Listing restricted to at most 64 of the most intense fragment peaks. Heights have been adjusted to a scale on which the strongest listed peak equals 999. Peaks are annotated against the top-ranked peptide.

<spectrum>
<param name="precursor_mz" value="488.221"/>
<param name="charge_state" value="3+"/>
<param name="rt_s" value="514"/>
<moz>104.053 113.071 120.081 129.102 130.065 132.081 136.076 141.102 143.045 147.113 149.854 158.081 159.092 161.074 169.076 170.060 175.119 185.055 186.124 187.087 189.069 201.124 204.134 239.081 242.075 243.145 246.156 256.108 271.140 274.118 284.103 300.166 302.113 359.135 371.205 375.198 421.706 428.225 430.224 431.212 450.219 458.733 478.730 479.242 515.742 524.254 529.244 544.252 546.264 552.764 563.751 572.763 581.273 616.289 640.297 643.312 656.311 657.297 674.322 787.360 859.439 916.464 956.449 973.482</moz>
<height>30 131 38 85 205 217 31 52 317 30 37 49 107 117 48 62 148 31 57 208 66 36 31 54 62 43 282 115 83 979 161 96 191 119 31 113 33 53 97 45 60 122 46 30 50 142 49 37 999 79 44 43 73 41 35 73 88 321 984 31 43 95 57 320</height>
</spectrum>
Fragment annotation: M immonium (104.053), W immonium (159.092), internal-GM-CO (161.074), y1 (175.119), internal-GM (189.069), y2 (246.156), a2 (274.118), b2-H2O (284.103), internal-GK(gg) (300.166), b2 (302.113), b3 (359.135), internal-K(gg)Q (371.205), y3 (375.198), internal-GK(gg)Q (428.225), y7-NH3^2 (450.219), y7^2 (458.733), y8-NH3^2 (478.730), y9-NH3^2 (544.252), y5 (546.264), y9^2 (552.764), y10-NH3^2 (572.763), y10^2 (581.273), y6-H2O (656.311), y6-NH3 (657.297), y6 (674.322), y7 (916.464), y8-NH3 (956.449), y8 (973.482)
Ranked matches:
#1 DWGMGK(gg)QGNEAR - 0.99
Formula: C59H91N21O21S | Calculated monoisotopic mass: 1461.6419 Da | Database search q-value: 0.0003 | From protein: Cytochrome P450 2E1 (Cyp2e1, Q05421)

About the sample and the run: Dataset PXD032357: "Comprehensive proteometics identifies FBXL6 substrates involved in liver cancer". Taxonomy: Mus musculus. Sample details: material: liver tissue; health: normal tissue. The peptides result from digestion with trypsin. Recorded with HCD fragmentation (instrument: Orbitrap Fusion).